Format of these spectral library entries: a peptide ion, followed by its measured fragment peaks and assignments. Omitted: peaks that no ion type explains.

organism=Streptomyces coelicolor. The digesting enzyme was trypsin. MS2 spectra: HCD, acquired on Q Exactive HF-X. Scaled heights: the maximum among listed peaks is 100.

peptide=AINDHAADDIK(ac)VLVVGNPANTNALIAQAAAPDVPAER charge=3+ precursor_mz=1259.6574
• 126.091   16 <K(ac)-17 immonium>
• 175.119   10 <y1>
• 283.139   7 <internal NPA>
• 384.185   4 <internal PANT>
• 455.220   4 <y4-17>
• 472.251   54 <y4>
• 498.228   4 <internal PANTN>
• 551.255   5 <b5>
• 569.266   9 <internal PANTNA>
• 571.319   52 <y5>
• 603.790   19 <b11^2>
• 622.292   7 <b6>
• 653.325   17 <b12^2>
• 693.330   5 <b7>
• 709.866   6 <b13^2>
• 783.399   100 <y7>
• 808.356   6 <b8>
• 854.435   33 <y8>
• 923.384   11 <b9>
• 925.474   28 <y9>
• 996.511   23 <y10>
• 1036.470   14 <b10>
• 1107.541   4 <y11-17>
• 1124.569   13 <y11>
• 1178.593   4 <b23^2>
• 1195.605   32 <y12>
• 1206.576   17 <b11>
• 1305.643   20 <b12>
• 1308.687   14 <y13>
• 1418.725   13 <b13>
• 1421.764   6 <y14>
• 1517.798   11 <b14>
• 1616.864   8 <b15>
• 1787.939   4 <b17>
Estimated probability: 99%